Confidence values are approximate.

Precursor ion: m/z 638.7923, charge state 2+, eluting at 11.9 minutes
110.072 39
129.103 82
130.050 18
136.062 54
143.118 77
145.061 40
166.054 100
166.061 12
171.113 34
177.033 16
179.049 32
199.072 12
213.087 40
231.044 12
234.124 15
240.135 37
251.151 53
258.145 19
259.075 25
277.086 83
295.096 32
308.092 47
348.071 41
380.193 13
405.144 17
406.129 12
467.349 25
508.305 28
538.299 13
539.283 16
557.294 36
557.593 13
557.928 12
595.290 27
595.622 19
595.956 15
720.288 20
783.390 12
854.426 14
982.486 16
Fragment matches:
- 143.12: a2
- 166.05: y1
- 171.11: b2
- 277.09: y2-H2O
- 295.10: y2
- 405.14: y3-H2O
- 406.13: y3-NH3
- 539.28: b5-H2O
- 557.29: b5
- 720.29: y6
- 783.39: b7
- 854.43: b8
- 982.49: b9
Putative IDs: {"GIEKEPEAQEM(ox)": 0.99}
Modifications: oxidation on M11
Formula: C52H85N13O22S
Share of listed intensity explained: 38%
Bonds covered: 6 of 10
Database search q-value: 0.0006
Taxon: Mus musculus
Stretches of unproven order: G1-I2, E3-E5, P6-E7

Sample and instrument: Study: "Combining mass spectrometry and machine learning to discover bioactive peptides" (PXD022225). Source organism: Mus musculus. Note that the peptides were measured with no protease digestion. Fragmentation used: HCD.